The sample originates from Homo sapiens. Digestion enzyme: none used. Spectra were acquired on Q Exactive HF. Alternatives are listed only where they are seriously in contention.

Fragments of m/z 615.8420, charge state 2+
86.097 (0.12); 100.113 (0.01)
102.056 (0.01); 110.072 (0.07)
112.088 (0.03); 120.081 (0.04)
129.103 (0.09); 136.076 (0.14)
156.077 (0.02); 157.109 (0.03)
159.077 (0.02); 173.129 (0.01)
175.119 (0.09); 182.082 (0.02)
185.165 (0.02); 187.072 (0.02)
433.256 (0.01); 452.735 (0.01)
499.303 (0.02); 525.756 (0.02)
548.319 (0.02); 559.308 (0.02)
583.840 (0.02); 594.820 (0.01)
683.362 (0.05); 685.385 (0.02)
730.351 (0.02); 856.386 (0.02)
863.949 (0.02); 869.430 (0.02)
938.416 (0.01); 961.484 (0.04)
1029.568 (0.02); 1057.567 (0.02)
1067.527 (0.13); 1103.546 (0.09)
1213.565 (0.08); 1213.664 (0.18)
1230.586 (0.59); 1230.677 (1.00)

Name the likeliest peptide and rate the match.
RLFEHPLYR, probability 0.98

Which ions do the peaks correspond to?
L/I immonium = 86.10, E immonium = 102.06, H immonium = 110.07, R-NH3 immonium = 112.09, F immonium = 120.08, Y immonium = 136.08, y1-H2O = 157.11, y1 = 175.12, y3-H2O = 433.26, y4 = 548.32, b5 = 683.36, y5 = 685.39, y7 = 961.48, prec = 1230.68

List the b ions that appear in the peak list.
b5.

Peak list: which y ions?
y1, y4, y5 and y7.

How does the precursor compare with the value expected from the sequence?
The error is +2.0 ppm relative to the theoretical m/z of 615.8407.

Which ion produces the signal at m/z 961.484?
m/z 961.484 is y7: the last 7 residues (FEHPLYR), charge 1+.